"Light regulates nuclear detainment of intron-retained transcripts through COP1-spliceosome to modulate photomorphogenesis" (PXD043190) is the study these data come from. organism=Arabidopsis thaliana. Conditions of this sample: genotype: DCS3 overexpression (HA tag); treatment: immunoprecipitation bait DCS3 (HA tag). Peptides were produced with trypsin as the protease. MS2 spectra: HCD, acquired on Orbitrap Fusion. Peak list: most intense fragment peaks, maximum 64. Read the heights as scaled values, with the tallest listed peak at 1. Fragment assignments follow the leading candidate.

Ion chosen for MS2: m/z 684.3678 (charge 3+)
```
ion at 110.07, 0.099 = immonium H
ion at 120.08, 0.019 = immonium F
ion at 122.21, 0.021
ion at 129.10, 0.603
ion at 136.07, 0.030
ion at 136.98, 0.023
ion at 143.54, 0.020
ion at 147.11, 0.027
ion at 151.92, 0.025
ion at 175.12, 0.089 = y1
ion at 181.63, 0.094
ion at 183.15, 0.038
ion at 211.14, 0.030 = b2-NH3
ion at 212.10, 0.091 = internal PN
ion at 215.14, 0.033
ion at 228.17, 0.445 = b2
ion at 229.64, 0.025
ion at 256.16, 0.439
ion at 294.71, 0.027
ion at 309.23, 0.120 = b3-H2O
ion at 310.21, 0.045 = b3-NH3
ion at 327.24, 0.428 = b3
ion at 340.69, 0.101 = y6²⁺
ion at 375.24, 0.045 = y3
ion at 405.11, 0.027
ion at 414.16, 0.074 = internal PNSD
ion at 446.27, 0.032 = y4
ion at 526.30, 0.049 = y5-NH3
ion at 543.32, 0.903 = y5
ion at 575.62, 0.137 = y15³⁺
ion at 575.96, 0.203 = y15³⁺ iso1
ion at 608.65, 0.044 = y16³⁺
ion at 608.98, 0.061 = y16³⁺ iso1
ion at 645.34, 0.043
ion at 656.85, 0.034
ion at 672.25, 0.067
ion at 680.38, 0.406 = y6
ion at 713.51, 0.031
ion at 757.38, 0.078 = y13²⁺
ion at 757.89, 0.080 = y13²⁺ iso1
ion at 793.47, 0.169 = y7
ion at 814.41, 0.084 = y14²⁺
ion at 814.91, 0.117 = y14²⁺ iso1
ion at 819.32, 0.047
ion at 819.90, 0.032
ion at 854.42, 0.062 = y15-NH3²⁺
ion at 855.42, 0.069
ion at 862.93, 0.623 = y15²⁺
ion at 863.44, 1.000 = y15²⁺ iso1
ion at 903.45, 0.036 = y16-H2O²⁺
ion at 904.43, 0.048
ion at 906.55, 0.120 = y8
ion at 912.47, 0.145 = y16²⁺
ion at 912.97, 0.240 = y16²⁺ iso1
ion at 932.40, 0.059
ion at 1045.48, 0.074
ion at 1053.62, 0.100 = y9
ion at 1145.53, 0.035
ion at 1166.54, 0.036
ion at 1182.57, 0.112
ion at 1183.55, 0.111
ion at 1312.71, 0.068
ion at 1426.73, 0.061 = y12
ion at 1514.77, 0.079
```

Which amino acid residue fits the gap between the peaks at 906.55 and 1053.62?
The residue matching the gap of 147.07 is phenylalanine (F), residue mass 147.07.

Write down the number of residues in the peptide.
It contains 18 residues.

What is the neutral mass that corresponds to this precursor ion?
2050.082 Da, obtained as 3 × (m/z − 1.00728).

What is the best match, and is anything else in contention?
VKVPNSDEEFLLHPATVR
Confidence: confident, 99%
Alternatives: nothing close